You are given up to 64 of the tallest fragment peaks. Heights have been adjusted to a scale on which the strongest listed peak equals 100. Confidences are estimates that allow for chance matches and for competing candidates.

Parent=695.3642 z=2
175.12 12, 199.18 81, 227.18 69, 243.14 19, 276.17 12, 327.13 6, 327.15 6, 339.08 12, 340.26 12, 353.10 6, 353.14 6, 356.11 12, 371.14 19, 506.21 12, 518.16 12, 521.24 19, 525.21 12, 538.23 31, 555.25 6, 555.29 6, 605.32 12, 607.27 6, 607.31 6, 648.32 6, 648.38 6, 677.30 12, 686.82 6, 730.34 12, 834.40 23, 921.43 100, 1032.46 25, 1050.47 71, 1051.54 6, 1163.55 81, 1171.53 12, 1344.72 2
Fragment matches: 175.12 y1; 276.17 y2; 605.32 y5; 834.40 y7; 921.43 y8; 1050.47 y9; 1163.55 y10; 227.18 b2; 340.26 b3; 1032.46 y9-H2O; 199.18 a2
Suggested sequence: LIIESNDSELTR
Estimated confidence: 0.99
Modifications: none; Theoretical neutral mass: 1388.7147 Da; Mass error: -0.6 ppm; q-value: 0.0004; Neutral mass: 1388.714 Da

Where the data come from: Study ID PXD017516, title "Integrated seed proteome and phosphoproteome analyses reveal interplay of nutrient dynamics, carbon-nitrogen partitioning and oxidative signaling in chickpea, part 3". The sample was sourced from Cicer arietinum. Peptides were generated by digestion with trypsin. Acquisition was done on TripleTOF 6600.